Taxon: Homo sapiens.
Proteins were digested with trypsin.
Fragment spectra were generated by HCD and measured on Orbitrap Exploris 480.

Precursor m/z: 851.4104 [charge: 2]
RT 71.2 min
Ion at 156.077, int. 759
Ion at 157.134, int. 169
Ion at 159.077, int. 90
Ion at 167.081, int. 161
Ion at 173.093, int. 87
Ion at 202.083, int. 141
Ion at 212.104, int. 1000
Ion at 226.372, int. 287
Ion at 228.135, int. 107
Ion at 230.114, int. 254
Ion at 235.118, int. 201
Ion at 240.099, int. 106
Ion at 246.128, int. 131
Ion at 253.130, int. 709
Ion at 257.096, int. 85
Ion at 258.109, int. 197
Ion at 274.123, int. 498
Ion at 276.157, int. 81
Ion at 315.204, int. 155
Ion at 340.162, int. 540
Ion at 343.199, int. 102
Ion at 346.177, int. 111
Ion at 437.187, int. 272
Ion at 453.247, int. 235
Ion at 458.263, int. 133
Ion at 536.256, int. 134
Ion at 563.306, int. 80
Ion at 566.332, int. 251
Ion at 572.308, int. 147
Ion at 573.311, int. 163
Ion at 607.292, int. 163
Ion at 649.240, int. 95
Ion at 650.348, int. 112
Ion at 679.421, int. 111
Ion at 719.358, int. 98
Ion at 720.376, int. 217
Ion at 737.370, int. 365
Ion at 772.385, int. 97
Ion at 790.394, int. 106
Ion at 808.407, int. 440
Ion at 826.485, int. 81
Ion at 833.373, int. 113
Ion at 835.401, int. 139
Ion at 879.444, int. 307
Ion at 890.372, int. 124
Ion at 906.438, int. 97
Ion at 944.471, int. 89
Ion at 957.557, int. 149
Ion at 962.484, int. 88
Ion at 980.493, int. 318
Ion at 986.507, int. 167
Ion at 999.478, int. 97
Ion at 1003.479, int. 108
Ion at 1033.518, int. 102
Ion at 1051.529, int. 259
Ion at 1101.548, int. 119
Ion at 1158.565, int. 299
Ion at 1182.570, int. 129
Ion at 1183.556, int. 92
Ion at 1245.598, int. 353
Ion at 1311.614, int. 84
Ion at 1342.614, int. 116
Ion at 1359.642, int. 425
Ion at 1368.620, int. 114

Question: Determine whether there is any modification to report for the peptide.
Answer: Yes, the peptide is modified: carbamidomethylation on C9.

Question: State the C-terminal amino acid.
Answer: It is histidine (H).

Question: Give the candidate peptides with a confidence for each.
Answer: ASALNSGDC[+57.0215]FLLLSPH
Probability: 90%

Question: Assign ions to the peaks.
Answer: 212.104 b3-H2O | 156.077 y1 | 253.130 y2 | 340.162 y3 | 1359.642 y12 | 1245.598 y11 | 1158.565 y10 | 230.114 b3 | 566.332 y5 | 453.247 y4 | 235.118 y2-H2O | 986.507 y8 | 315.204 a4 | 202.083 int NS | 1101.548 y9 | 1342.614 y12-NH3 | 679.421 y6 | 228.135 int LN | 343.199 b4 | 772.385 y14++ | 159.077 b2 | 826.485 y7

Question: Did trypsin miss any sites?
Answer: Count: 0.

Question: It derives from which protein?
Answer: Supervillin (SVIL, O95425), residues 1463 to 1478.

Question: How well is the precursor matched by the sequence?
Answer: Error -7.6 ppm vs. calculated m/z 851.4169.

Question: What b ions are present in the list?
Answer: b2, b3 and b4.